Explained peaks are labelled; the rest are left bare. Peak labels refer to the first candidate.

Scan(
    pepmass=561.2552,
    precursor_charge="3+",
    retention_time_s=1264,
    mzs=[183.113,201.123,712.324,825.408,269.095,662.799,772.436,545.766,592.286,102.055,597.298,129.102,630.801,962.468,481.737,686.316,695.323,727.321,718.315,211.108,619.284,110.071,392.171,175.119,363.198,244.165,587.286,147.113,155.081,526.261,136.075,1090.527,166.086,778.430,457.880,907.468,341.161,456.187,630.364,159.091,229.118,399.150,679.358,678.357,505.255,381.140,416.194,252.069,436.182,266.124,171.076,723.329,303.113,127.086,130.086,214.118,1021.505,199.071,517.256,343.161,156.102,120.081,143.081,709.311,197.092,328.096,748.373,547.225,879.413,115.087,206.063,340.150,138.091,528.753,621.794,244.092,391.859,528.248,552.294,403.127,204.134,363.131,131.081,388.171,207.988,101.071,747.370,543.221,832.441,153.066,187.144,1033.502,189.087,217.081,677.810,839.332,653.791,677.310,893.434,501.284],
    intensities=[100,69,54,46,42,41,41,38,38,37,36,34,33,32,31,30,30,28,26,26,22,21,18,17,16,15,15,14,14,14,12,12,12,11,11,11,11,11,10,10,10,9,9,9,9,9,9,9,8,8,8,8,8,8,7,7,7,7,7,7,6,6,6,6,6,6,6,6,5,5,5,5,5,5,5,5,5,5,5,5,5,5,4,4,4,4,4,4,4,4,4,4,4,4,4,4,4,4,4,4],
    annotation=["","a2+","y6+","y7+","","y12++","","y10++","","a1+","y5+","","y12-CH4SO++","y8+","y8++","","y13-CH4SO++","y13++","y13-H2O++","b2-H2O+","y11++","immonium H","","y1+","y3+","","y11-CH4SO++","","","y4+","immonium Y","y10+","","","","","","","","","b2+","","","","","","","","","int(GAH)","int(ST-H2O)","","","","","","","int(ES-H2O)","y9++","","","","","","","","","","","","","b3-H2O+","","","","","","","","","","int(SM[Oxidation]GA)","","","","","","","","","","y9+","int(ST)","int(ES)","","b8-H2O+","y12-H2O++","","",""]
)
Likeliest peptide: EVESM[Oxidation]GAHLN[Deamidated]AYSTR (99%)
Monoisotopic mass: 1680.7414 Da
Mass error: +1.4 ppm
Bonds covered: 12 of 14
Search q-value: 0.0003
Source protein: Cytochrome b-c1 complex subunit 1, mitochondrial (UQCRC1, P31930)
Position in protein: 112-126
Organism: Homo sapiens

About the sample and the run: Organism of origin: Homo sapiens. The sample: material: right atrium biopsy; clinical group: mitral valve regurgitation; fraction: 1. Protease: trypsin. The spectra come from Q Exactive, and fragmentation was by HCD.